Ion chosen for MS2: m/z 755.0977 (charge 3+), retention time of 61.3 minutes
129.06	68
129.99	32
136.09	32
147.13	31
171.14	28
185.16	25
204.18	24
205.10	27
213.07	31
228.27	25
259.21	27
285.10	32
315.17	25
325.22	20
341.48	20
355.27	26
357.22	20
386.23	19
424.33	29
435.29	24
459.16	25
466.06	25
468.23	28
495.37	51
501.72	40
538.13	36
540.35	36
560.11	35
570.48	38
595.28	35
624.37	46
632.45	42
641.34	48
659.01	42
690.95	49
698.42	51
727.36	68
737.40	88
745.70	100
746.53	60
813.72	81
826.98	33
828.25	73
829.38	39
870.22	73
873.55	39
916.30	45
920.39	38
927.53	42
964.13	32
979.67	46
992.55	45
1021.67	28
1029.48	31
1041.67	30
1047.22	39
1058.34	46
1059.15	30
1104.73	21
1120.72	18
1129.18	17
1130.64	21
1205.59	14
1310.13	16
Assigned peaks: 171.14 is b2+ | 259.21 is y5++ | 355.27 is b4+ | 698.42 is y22+++ | 813.72 is y17++ | 870.22 is y18++ | 873.55 is y9+ | 1047.22 is y22++ | 1205.59 is b13+
Candidate: VAPSAVLGPNVSIGKGVTVGEGVR (90%)
Modified residues: none
Elemental formula: C99H171N29O31
Protein: Mannose-1-phosphate guanylyltransferase regulatory subunit alpha (GMPPA, Q96IJ6)
Position in protein: 295-318
Measured neutral mass: 2262.271 Da
Order not shown by the fragments: V1-A2, P3-S4, A5-V6, G8-I13, G14-K15, G16-V19, G20-R24

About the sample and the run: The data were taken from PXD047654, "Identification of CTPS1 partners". This one is from Homo sapiens. Sample details: strain: HEK293T; material: cells; extract: GFP-Trap immunoprecipitate, on-bead tryptic digest. The enzyme used for digestion was trypsin. These are HCD spectra acquired on Orbitrap Fusion. Fragment m/z values are accurate only to about 0.5.